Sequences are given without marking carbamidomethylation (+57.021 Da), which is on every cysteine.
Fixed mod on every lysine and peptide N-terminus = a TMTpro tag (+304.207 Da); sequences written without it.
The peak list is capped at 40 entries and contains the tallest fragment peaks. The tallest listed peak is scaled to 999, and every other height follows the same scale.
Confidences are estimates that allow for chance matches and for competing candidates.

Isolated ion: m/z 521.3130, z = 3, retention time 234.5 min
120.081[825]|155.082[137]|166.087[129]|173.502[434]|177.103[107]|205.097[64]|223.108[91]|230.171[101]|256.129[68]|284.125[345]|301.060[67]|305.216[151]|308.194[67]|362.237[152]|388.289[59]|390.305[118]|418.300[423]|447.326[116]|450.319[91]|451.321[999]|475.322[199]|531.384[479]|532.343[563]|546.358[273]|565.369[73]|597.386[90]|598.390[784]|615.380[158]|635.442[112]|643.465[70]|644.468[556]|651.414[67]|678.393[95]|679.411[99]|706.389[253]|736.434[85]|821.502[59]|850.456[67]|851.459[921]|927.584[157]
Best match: GIGFGDIFK
Confidence: 99%
Modifications: only the fixed ones; Elemental formula: C62[13C]14H118N12[15N]4O18; Calculated monoisotopic mass: 1560.9161 Da; Mass error: +0.7 ppm; Cleavages seen: 8 of 8; Taxon: Mus musculus; Observed mass: 1560.917 Da; Order not shown by the fragments: none
Assignments:
* 451.321 = y(1)
* 598.390 = y(2)
* 362.237 = b(1)
* 475.322 = b(2)
* 532.343 = b(3)
* 679.411 = b(4)
* 736.434 = b(5)
* 851.459 = b(6)
* 447.326 = a(2)
* 651.414 = a(4)
* 177.103 = int. GF-28
* 205.097 = int. GF
* 120.081 = immonium F
* 305.216 = intact tag

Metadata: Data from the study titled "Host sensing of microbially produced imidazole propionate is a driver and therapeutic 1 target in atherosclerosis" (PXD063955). Taxonomy: Mus musculus. Proteolysis was carried out with trypsin. The mass spectrometer used was Orbitrap Fusion, with HCD as the fragmentation method.